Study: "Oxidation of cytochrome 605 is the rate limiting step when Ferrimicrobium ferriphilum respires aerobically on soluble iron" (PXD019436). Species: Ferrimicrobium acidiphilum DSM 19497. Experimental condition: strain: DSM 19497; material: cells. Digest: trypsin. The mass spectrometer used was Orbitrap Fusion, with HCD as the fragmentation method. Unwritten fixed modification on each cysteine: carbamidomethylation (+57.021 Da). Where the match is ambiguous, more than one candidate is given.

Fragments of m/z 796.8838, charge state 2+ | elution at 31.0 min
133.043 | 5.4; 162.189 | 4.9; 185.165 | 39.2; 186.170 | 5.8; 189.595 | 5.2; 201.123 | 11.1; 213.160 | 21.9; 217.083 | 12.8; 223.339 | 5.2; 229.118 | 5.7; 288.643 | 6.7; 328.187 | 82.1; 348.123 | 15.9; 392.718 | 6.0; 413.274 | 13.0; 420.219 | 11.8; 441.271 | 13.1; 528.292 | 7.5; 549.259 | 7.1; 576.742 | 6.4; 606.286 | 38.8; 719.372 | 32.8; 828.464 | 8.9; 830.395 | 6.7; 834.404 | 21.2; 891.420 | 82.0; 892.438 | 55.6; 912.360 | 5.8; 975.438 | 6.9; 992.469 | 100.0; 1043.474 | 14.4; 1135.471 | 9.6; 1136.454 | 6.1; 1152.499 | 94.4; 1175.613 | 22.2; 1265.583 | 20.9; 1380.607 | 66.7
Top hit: VLDLCTGDLGQ[Deamidated]SSAR (confidence 98%)
Mods: deamidation on Q11
Monoisotopic mass: 1591.7512 Da
Explained intensity: 80%
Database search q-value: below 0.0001
Species: Ferrimicrobium acidiphilum
Measured neutral mass: 1591.753 Da
Order taken from the database: V1-L2, S12-R15
Peak annotations: 420.219: y4; 549.259: y5; 606.286: y6; 719.372: y7; 834.404: y8; 891.420: y9; 992.469: y10; 1152.499: y11; 1265.583: y12; 1380.607: y13; 213.160: b2; 328.187: b3; 441.271: b4; 975.438: y10-NH3; 1135.471: y11-NH3; 185.165: a2; 413.274: a4; 201.123: internal LD-CO; 217.083: internal Q[Deamidated]S; 229.118: internal LD; 133.043: imm(C(cam)); 186.170: a2 isotope